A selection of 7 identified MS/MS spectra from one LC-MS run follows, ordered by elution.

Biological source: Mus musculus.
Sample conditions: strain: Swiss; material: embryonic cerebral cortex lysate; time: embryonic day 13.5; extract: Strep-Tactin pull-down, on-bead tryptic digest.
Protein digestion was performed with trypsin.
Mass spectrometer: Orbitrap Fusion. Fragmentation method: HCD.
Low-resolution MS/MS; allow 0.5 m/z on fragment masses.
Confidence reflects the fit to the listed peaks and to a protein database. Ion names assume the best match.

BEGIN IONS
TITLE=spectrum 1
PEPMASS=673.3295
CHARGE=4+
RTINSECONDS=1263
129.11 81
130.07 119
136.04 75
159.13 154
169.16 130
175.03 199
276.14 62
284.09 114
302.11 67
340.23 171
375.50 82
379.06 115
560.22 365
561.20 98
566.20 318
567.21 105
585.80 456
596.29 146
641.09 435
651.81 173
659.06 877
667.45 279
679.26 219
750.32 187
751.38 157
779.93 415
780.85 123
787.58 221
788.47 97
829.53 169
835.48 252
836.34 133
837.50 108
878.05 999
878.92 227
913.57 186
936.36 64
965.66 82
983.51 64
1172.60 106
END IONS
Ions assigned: y18^2 878.05, y18^3 585.80, y16^2 779.93, y27^3 835.48, y19^2 913.57, y17^2 829.53, a2 159.13, b2-18 169.16, y1-17 130.07, b3 284.09, y1-18 129.11, b11 936.36, y2 276.14
Candidate: GEPGGGPAELAPVGPDEKEKGAGAGGEEK - 90%
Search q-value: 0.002 | From protein: Forkhead box protein G1 (Foxg1, Q60987) | Order taken from the database: G1-E2, G4-L10, G14-E27, E28-K29

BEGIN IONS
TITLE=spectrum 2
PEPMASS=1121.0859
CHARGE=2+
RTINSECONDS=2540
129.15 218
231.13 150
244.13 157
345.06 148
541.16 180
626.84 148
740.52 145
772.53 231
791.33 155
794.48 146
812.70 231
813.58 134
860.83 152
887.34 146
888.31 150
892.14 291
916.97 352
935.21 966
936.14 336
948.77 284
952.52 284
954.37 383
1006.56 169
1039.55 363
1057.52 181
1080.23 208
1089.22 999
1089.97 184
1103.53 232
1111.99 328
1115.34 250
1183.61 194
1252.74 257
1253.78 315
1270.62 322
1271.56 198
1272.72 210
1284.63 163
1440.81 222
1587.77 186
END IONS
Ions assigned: b9-17 954.37, prec-18^2 1111.99, y12 1270.62, y12-18 1252.74, y14 1440.81, y1-18 129.15, y12 13C 1271.56, y11 1183.61, y15 1587.77, b5 541.16, b2 231.13, b3 345.06, y12-18^2 626.84, y15^2 794.48
Candidate: TENPVIM[Oxidation]GLSSQNGQLRGPVK - 90%
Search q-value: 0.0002 | From protein: Probable ATP-dependent RNA helicase DDX6 (Ddx6, P54823) | Order taken from the database: T1-E2, P4-V5, G8-L9, S11-K21

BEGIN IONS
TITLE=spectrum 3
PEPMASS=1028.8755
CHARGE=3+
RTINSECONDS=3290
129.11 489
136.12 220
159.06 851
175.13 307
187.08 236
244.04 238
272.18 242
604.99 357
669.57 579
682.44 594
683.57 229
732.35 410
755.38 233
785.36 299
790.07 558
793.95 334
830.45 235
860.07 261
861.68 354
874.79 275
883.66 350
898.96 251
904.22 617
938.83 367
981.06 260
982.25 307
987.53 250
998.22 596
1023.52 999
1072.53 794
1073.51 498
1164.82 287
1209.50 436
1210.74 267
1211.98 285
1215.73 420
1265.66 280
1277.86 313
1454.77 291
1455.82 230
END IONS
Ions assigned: imm W 159.06, y9 1072.53, y23^3 904.22, b17-18^2 998.22, b11^2 682.44, y11^2 669.57, b21^3 790.07, y9 13C 1073.51, y10 1209.50, b12^2 732.35, b16^2 938.83, y15^2 861.68, b22^2 1277.86, y17^2 982.25, y1 175.13, b15^2 874.79, y6 830.45, y13^2 755.38
Candidate: FIDNPRHIEIQVLGDKHGNALWLNER - 90%
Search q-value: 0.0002 | From protein: Propionyl-CoA carboxylase alpha chain, mitochondrial (Pcca, Q91ZA3) | Order taken from the database: F1-D3, N4-E9, I10-Q11, G14-D15, G18-A20, L23-E25

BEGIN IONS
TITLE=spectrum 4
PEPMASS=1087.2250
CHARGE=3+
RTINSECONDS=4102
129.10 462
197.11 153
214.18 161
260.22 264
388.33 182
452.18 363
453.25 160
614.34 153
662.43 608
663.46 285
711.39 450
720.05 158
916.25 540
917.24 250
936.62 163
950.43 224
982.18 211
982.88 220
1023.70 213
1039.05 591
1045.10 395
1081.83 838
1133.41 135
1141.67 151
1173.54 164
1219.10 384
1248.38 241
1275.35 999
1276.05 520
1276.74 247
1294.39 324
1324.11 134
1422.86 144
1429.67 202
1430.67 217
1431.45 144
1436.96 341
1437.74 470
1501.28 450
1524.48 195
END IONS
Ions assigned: b22^2 1275.35, y11^2 662.43, y15^2 916.25, y1-18 129.10, y6 711.39, b25^2 1436.96, y2 260.22, b13 13C 1430.67, b13 1429.67, y3 388.33, y8-17 936.62, b2 214.18, y12^2 720.05, y5 614.34, b2-17 197.11
Candidate: GRPITMFIPSDVDNYDDIRTELPPEKLK - 90%
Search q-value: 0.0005 | From protein: Echinoderm microtubule-associated protein-like 4 (Eml4, Q3UMY5) | Order taken from the database: G1-R2, P3-D13, N14-D16, I18-L22, P24-E25, L27-K28

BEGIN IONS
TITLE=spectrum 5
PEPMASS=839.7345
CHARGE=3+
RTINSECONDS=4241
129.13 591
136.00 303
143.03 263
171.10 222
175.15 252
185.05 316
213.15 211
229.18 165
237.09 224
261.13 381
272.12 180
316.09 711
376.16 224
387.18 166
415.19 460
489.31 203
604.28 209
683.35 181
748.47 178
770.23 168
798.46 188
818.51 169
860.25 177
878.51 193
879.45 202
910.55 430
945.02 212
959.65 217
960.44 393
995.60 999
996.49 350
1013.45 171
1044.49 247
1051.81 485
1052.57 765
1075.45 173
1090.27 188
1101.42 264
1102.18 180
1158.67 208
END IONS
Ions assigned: y17^2 995.60, b3 316.09, y1-18 129.13, y18^2 1051.81, b4 415.19, y15^2 910.55, y2 261.13, b2-18 185.05, imm Y 136.00, y19^2 1101.42, a2 175.15, y3 376.16, y4 489.31, y6 748.47, y14^2 860.25, a4 387.18
Candidate: SDIVIAVTYNRDGSYDMQIDNK - 90%
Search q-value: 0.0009 | From protein: Methylcrotonoyl-CoA carboxylase subunit alpha, mitochondrial (Mccc1, Q99MR8) | Order taken from the database: S1-I3, A6-V7, Y9-D16, M17-Q18, N21-K22

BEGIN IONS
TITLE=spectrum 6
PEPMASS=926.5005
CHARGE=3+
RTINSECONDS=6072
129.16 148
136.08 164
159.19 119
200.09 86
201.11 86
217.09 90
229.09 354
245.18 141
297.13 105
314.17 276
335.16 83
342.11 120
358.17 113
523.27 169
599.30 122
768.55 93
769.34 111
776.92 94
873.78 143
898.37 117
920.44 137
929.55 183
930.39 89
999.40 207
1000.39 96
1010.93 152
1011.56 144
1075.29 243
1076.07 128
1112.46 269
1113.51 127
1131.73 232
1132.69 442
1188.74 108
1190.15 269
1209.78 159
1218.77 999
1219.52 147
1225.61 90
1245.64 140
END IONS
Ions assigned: y18^2 1075.29, y19^2 1131.73, y16^2 929.55, imm Y 136.08, y17^2 1010.93, y11 1245.64, b8 920.44, b2 or y3^2 159.19, y2-18 200.09
Candidate: ASPFLLQYIQEEIPDYRNAVIVAK - 90%
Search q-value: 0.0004 | From protein: Phosphoribosyl pyrophosphate synthase-associated protein 2 (Prpsap2, Q8R574) | Order taken from the database: A1-L5, I9-I13, P14-K24

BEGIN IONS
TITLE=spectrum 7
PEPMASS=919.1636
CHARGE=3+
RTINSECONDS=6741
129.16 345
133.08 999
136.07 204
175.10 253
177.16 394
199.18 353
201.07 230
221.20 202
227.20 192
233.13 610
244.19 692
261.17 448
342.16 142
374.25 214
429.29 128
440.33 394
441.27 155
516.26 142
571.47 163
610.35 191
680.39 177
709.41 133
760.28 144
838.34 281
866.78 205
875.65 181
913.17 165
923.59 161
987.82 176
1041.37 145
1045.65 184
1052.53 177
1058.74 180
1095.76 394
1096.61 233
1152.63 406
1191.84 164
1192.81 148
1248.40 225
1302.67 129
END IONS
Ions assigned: y2 244.19, a2 233.13, b2 261.17, y11 1095.76, y4 440.33, y1-18 129.16, y11 13C 1096.61, y23^2 1248.40, b3 374.25, y2-17 227.20, y6 610.35, prec-18^3 913.17, y22^2 1191.84, y4 13C 441.27, y7 709.41
Candidate: FILLDNTVHLFSMEGSIEVGIPVPK - 90%
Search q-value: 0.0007 | From protein: Methylcrotonoyl-CoA carboxylase subunit alpha, mitochondrial (Mccc1, Q99MR8) | Order taken from the database: F1-I2, L4-E14, G15-E18, G20-I21, P22-V23, P24-K25